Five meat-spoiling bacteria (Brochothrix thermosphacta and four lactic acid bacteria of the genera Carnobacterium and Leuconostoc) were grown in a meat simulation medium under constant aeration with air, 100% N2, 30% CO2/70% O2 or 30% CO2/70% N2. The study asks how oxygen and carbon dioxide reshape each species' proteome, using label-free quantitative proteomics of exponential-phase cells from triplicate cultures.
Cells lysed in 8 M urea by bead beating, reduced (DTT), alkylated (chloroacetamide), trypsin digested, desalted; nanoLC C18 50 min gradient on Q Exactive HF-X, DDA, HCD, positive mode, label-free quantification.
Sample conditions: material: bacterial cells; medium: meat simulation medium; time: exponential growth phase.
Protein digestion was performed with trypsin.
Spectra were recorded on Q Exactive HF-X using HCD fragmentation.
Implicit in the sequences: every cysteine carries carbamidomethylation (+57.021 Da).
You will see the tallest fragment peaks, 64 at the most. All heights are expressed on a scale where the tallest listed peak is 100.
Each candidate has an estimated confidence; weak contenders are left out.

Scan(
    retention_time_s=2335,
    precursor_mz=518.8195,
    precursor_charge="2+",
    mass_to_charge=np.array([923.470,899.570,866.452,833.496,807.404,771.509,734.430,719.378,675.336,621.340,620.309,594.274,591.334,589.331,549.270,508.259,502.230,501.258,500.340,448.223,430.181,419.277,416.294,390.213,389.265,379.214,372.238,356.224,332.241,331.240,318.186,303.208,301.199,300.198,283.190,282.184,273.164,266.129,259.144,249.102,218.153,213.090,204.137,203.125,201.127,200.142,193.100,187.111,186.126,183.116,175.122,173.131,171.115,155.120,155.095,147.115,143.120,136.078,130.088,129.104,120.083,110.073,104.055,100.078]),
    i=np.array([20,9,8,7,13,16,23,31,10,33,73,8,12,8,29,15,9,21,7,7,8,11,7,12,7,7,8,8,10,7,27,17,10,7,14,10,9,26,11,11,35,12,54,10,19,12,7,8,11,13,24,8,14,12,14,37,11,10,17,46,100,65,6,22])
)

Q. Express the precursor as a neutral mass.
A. (m/z − 1.00728) × 2 = 1035.624 Da.

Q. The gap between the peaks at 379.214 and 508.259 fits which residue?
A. Observed 129.045, residue mass 129.043, matched to glutamate (E).

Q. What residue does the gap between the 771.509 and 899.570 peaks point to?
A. Delta = 128.061; match: glutamine (Q) (residue mass 128.059).

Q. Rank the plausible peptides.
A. HQIEILVGK, 99%

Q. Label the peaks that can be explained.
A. Imm-H 110.073, y1-H2O 129.104, y1-NH3 130.088, y1 147.115, y2-H2O 186.126, y2-NH3 187.111, y2 204.137, b2-NH3 249.102, b2 266.129, y3 303.208, int. IEI 356.224, b3 379.214, y4 416.294, b4 508.259, b5 621.340, b6 734.430, y7 771.509, b7 833.496, y8 899.570
Likely interfering peptide: LGFVATSGER [z=2] - b2 171.115, y1 175.122, b3 318.186, y4 448.223, y5 549.270, y6 620.309, y7 719.378, y8 866.452, y9 923.470